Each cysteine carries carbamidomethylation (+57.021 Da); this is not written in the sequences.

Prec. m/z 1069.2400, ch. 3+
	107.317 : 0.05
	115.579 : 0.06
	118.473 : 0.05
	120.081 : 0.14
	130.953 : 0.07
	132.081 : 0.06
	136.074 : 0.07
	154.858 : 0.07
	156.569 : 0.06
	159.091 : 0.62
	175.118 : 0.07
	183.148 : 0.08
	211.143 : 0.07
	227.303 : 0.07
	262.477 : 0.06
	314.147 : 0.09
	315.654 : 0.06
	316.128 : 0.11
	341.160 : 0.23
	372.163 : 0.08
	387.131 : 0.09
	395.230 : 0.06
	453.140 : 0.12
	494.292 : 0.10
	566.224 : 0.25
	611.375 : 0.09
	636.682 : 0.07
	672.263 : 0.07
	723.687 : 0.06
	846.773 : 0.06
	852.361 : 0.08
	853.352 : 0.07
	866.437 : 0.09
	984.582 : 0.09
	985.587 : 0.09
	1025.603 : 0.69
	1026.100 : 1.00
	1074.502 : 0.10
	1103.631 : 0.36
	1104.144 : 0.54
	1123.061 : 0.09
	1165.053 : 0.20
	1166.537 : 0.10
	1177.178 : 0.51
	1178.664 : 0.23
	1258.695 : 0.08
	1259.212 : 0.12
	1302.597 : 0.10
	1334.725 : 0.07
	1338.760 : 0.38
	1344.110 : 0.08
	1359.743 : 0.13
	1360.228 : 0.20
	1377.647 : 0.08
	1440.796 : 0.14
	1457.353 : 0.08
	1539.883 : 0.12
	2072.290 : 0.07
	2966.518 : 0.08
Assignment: ATWESNYFGVPLTTVVTPEKPIPIFIER at M+1 (0.75) or ATWESN[+0.9840]YFGVPLTTVVTPEKPIPIFIER (0.15)
Deamidation and a 13C precursor both add about 1 Da.
Protein's organism: Homo sapiens
Matched peaks (first sequence): y18 2+ iso1 (1026.100) | y18 2+ (1025.603) | immonium W (159.091) | y21 2+ (1177.178) | y11 (1338.760) | y20 2+ (1103.631) | b3-H2O (341.160) | immonium F (120.081) | y8 iso1 (985.587) | y8 (984.582) | internal PLTTVV (611.375) | y22 2+ (1258.695) | b7 (852.361) | b6-NH3 (672.263) | immonium Y (136.074) | y1 (175.118)

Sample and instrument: The sample was taken from Homo sapiens. The sample: material: prostate tissue, FFPE radical prostatectomy; method: Super-SILAC spike-in standard, Q Exactive; extract: whole cell protein extract, FASP digest, SAX fractionation. For digestion, trypsin was used. Dissociation method: HCD.